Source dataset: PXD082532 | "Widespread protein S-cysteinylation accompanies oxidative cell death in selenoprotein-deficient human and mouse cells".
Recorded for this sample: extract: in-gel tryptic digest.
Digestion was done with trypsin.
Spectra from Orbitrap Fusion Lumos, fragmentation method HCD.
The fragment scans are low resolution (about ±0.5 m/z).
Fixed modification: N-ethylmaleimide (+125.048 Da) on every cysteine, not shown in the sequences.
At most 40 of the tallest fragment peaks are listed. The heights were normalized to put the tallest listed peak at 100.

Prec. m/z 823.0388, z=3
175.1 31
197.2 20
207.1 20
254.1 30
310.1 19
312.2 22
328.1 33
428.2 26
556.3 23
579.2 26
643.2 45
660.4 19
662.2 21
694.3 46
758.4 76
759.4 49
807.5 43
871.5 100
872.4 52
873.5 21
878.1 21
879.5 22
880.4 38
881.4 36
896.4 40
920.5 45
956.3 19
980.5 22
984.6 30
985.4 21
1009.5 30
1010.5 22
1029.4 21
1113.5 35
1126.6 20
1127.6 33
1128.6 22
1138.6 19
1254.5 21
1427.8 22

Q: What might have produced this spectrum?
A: SPSQDFSFIEDTEILDSAM(ox)YR - 0.99

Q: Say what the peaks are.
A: 175.1 y_1, 254.1 b_3-H2O, 556.3 y_4, 643.2 y_5, 662.2 b_6, 758.4 y_6, 871.5 y_7, 872.4 y_7 13C, 879.5 b_8-NH3, 896.4 b_8, 956.3 b_17²⁺, 984.6 y_8, 985.4 y_8 13C, 1009.5 b_9, 1010.5 b_9 13C, 1113.5 y_9, 1138.6 b_10

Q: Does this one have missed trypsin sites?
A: There are none.

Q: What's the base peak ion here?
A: Ion: y_7. m/z: 871.5. Corresponds to the last 7 residues (LDSAMYR), charge 1+.

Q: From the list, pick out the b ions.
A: b6, b8, b9, b10 and b17.

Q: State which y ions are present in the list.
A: y1, y4, y5, y6, y7, y8 and y9.